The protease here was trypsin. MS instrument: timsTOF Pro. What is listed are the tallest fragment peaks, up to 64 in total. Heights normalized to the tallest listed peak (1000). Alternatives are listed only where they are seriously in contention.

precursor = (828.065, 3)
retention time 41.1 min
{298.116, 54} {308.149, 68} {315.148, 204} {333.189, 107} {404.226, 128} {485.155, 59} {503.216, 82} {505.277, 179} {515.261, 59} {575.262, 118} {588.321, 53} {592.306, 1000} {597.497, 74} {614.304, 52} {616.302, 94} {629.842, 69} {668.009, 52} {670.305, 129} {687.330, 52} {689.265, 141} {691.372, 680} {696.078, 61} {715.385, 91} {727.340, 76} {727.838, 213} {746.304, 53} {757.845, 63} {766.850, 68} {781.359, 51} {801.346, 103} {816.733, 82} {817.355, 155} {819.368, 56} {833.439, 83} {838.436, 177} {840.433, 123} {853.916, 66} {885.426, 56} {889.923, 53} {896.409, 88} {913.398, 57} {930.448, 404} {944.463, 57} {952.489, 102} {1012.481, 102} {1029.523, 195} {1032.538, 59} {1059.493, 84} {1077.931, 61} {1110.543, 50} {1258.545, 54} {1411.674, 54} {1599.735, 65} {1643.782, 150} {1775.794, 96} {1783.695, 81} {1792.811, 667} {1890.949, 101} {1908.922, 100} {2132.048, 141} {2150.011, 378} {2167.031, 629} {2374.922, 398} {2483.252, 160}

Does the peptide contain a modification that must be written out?
No reportable modification.

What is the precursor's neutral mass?
2481.173 Da, found by subtracting 1.00728 from the m/z and multiplying the difference by 3.

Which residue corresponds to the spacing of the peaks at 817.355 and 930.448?
A difference of 113.093 is observed; it matches leucine or isoleucine (L/I), residue mass 113.084.

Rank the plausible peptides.
WQPYNQLVNNDGTNFVSTAASR
Certainty: 0.99

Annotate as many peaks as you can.
298.116 = b2-NH3; 315.148 = b2; 333.189 = y3; 404.226 = y4; 505.277 = y5; 575.262 = b4; 592.306 = y6; 670.305 = y13++; 691.372 = y7; 727.340 = y14++; 817.355 = b6; 838.436 = y8; 930.448 = b7; 952.489 = y9; 1012.481 = b8-NH3; 1029.523 = b8; 1110.543 = y11; 2150.011 = b19